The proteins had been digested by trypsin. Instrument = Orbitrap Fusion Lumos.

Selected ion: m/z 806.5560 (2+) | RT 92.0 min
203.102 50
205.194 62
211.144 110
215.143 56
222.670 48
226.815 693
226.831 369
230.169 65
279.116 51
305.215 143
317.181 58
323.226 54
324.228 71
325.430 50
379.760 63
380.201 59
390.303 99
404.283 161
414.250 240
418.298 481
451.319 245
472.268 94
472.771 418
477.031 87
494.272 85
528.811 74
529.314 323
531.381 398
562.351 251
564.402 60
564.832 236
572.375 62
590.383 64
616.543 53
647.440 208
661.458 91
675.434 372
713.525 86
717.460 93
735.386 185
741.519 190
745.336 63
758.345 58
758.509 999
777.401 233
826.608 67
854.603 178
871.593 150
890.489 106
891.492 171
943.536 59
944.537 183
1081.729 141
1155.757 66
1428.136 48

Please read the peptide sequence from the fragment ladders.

The uncharged mass of the precursor at m/z 806.5560 (2+) is 1611.097 Da.

In the y series, reading runs from the C-terminus and begins at water plus a proton (19.018):
y1 451.319: +432.301 = K(+304.21)
y2 564.402: +113.083 = L/I
y3 661.458: +97.056 = P
y4 758.509: +97.051 = P
y5 871.593: +113.084 = L/I
y7 1081.729: +210.136 = a gap consistent with L/I + P
Mass difference, last y ion to MH+: 530.38 = perhaps L/I + L/I, after taking off the terminal +304.21

The b-ion series, read from the N-terminus, with a start of 1.007 (one proton):
b1 418.298: +417.291 = L/I with the terminal +304.21
b2 531.381: +113.083 = L/I
b4 741.519: +210.138 = a gap consistent with L/I + P
b5 854.603: +113.084 = L/I

Partial sequence: [TMTpro]-LL<210.138>LPPLK[TMTpro]. Read L as L or I.

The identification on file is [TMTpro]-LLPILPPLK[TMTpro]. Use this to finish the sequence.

210.138: PI, 210.137 by calculation
The whole peptide comes to 1611.098 Da, against 1611.097 measured.

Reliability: firm
Fragment annotation:
* 451.32 = y1 +K[TMTpro]
* 564.40 = y2 +L
* 661.46 = y3 +P
* 758.51 = y4 +P
* 379.76 = y4^2
* 871.59 = y5 +L
* 1081.73 = y7 +PI
* 418.30 = b1 +[TMTpro]-L
* 531.38 = b2 +L
* 741.52 = b4 +PI
* 854.60 = b5 +L
* 390.30 = a1
* 713.53 = a4
* 826.61 = a5
* 324.23 = int. LPI
* 305.22 = tag ion